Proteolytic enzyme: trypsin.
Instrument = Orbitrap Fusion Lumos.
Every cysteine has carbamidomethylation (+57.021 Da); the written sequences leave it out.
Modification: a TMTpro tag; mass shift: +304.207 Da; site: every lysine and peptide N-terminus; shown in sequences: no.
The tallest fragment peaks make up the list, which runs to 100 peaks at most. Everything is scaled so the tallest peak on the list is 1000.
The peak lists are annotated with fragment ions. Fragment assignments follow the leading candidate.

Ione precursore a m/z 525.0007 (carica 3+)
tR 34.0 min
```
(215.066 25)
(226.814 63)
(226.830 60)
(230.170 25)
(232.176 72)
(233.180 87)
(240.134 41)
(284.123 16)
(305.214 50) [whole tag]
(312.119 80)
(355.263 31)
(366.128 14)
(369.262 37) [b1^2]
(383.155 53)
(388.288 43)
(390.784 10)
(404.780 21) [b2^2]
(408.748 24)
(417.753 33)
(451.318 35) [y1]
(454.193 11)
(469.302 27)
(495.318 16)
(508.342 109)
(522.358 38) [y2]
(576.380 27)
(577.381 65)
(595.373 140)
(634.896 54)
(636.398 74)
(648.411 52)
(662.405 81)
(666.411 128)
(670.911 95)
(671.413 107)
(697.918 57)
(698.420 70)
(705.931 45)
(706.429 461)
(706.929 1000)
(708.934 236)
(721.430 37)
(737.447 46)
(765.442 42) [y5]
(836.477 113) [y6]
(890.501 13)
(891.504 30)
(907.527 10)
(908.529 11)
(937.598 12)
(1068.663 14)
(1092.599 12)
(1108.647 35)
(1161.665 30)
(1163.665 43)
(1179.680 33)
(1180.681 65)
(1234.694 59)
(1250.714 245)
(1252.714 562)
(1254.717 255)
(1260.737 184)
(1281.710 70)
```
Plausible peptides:
#1 KAGEGAK - uncertain, 55%
#2 KAEGGAK - outside chance, 35%
These differ by one swap of neighbours.
Precursor neutral mass: 1571.980 Da